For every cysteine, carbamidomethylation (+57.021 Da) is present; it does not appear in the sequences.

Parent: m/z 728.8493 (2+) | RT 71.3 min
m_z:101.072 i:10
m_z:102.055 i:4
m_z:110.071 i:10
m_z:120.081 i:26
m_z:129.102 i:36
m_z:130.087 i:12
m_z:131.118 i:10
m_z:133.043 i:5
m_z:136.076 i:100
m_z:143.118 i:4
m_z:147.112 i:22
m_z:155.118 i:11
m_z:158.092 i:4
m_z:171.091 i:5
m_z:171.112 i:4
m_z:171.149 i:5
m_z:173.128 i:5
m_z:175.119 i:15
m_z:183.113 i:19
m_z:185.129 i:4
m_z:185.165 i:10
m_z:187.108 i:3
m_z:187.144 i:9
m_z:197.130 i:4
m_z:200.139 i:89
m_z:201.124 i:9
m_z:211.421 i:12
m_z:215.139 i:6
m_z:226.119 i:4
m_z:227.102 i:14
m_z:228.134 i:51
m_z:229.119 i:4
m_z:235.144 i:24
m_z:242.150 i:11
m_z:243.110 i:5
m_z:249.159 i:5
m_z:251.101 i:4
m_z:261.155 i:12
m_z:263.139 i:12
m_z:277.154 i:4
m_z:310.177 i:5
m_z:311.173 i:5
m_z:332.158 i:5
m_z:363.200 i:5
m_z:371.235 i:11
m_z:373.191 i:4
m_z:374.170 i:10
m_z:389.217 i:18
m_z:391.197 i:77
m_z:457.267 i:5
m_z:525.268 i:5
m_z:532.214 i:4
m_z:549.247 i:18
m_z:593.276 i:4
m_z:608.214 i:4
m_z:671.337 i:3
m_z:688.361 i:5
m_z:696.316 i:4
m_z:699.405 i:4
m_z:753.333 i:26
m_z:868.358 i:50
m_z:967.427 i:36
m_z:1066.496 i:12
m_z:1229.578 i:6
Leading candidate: NLYVVDGFCGANK (99%)
Molecular formula: C64H97N17O20S
Error: +1.6 ppm
Matched intensity: 72%
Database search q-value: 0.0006
Precursor neutral mass: 1455.684 Da
Stretches of unproven order: N1-L2, G10-A11
Peaks accounted for: immonium Y = 136.076; a2 = 200.139; b3 = 391.197; b2 = 228.134; y8 = 868.358; y9 = 967.427; y1-H2O = 129.102; immonium F = 120.081; y7 = 753.333; internal YV-CO = 235.144; y1 = 147.112; y4 = 389.217; y5 = 549.247; internal YV = 263.139; y1-NH3 = 130.087; y10 = 1066.496; y2 = 261.155; b3-NH3 = 374.170; immonium C(cam) = 133.043; internal LY-CO = 249.159; internal GAN = 243.110; a3 = 363.200; y6 = 696.316; y5-NH3 = 532.214; b3-H2O = 373.191; internal LY = 277.154

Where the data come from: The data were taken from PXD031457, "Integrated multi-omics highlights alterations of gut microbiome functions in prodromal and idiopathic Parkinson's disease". Proteins were subjected to digestion with trypsin. The instrument used was Q Exactive HF.